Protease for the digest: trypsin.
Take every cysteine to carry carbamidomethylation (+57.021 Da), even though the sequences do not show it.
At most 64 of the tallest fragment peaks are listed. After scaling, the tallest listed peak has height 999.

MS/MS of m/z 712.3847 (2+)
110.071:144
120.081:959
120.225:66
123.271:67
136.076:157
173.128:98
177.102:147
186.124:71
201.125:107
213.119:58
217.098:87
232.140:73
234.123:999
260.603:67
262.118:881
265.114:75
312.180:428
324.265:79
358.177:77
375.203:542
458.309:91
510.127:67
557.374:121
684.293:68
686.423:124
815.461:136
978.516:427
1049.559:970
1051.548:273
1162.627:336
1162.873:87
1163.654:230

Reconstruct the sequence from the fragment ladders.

The precursor's neutral mass is 1422.755 Da, given m/z 712.3847 and charge 2+.

Reading from the C-terminal end, the y series starts at water plus a proton (19.018):
y2 232.140: +213.122 = a mass that would fit G + R, or N + V
y4 458.309: +226.169 = possibly L/I + L/I
y5 557.374: +99.065 = V
y6 686.423: +129.049 = E
y7 815.461: +129.038 = E
y8 978.516: +163.055 = Y
y9 1049.559: +71.043 = A
What is left from the last y ion to MH+: 374.20 = residues not identified by this step

We read the b series from the N-terminus, starting from a proton (1.007):
b2 262.118: +261.111 = a mass that would fit F + N
b3 375.203: +113.085 = L/I

Combined: (261.111 Da)LAYEEV(226.169 Da)(213.122 Da). These steps give only the mass of each gap. Read L as L or I.

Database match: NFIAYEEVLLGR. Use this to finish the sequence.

261.111 Da is NF, whose residues add up to 261.111.
226.169 Da is LL, whose residues add up to 226.168.
213.122 Da is GR, whose residues add up to 213.123.
Whole peptide: calculated 1422.751 Da, measured 1422.755.

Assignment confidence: near certain, 99%
Fragment ions:
mz,ion
234.12,a2
1049.56,y9
120.08,Imm-F
262.12,b2
375.20,b3
978.52,y8
136.08,Imm-Y
815.46,y7
686.42,y6
557.37,y5
458.31,y4
358.18,b3-NH3
232.14,y2